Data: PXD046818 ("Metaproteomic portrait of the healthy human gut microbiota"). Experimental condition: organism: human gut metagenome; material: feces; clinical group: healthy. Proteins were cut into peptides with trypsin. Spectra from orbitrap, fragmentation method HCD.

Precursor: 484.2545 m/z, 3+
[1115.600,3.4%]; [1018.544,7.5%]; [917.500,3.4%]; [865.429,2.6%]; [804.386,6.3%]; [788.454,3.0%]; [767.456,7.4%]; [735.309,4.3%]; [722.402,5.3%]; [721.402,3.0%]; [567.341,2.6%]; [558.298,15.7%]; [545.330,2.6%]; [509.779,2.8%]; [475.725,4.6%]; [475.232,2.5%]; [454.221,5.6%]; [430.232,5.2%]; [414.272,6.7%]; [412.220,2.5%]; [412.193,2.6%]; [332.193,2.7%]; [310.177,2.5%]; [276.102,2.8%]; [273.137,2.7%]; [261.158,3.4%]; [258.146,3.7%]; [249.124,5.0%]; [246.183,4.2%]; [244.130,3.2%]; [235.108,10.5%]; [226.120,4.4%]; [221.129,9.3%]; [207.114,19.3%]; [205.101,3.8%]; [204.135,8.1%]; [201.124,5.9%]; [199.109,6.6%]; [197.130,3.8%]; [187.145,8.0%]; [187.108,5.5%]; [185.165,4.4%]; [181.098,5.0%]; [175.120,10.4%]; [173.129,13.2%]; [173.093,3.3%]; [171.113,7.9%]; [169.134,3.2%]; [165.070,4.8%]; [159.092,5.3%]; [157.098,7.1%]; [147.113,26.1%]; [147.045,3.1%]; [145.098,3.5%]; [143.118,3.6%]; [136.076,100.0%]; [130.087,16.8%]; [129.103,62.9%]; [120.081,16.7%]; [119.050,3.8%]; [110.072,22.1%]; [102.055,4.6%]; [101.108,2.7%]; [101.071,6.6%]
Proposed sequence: YATPTEDKADLVK
Confidence in the match: 0.99
Mods: none
Molecular formula: C64H103N15O23
Precursor error: +4.5 ppm
Explained intensity: 52%
Bonds covered: 8 of 12
Measured neutral mass: 1449.742 Da
Matched peaks: 101.108 [Imm-K], 102.055 [Imm-E], 129.103 [y1-H2O], 130.087 [y1-NH3], 136.076 [Imm-Y], 147.113 [y1], 207.114 [a2], 235.108 [b2], 246.183 [y2], 509.779 [y9++], 545.330 [y5], 558.298 [y10++], 788.454 [y7], 917.500 [y8], 1018.544 [y9], 1115.600 [y10]